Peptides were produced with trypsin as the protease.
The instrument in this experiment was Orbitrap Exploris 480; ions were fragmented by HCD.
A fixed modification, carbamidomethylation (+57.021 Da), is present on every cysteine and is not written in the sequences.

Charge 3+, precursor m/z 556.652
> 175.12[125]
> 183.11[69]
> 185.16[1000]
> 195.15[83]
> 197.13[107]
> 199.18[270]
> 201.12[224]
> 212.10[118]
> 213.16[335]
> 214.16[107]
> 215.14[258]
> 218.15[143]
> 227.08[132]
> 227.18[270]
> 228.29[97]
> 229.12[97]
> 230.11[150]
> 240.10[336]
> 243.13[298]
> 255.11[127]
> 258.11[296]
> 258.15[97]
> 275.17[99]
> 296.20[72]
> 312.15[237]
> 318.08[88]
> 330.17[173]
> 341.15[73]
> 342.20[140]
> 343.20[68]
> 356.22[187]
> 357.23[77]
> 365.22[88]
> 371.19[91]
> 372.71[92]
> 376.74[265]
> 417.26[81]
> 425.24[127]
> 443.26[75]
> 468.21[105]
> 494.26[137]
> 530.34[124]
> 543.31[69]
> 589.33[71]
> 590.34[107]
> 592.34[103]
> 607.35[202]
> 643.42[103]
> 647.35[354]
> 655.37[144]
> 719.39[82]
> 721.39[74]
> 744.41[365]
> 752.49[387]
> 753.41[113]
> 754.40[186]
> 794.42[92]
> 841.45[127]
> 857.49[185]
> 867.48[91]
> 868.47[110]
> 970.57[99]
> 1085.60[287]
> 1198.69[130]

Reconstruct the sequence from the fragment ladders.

The precursor, m/z 556.652 with charge state 3+, has neutral mass 1666.934 Da.

y series (read from the C-terminus; start 19.018, water plus a proton):
y2 218.15: +199.13 = a gap that fits A + K (order open)
y3 365.22: +147.07 = F
y4 494.26: +129.04 = E
y5 607.35: +113.09 = L/I
y6 744.41: +137.06 = H
y7 857.49: +113.08 = L/I
y8 970.57: +113.08 = L/I
y9 1085.60: +115.03 = D
y10 1198.69: +113.09 = L/I
What remains between the final y ion and the whole peptide (MH+)? 469.25 = a gap that this step does not resolve

In the b series, reading runs from the N-terminus and begins at a proton (1.007):
b2 213.16: +212.15 = a gap that fits L/I + V (order open)
b3 342.20: +129.04 = E

Between the cleavages of b 342.20 and y 1198.69, by the precursor mass: 128.06 = Q

That gives [212.15]EQLDLLHLEF[199.13]; these steps do not settle the rest. Each L may be isoleucine.

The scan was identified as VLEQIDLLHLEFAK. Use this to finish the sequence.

The gap of 212.15 is VL, calculated 212.152.
The gap of 199.13 is AK, calculated 199.132.
The whole peptide comes to 1666.929 Da, against 1666.934 measured.

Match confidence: near certain, 99%
Labelled peaks:
183.11 y3++
185.16 a2+
195.15 b2-H2O+
201.12 y2-NH3+
213.16 b2+
218.15 y2+
342.20 b3+
365.22 y3+
371.19 internal LEQ
372.71 y6++
494.26 y4+
543.31 y9++
589.33 y5-H2O+
607.35 y5+
655.37 y11-NH3++
719.39 y12-H2O++
744.41 y6+
794.42 b7-NH3+
857.49 y7+
970.57 y8+
1085.60 y9+
1198.69 y10+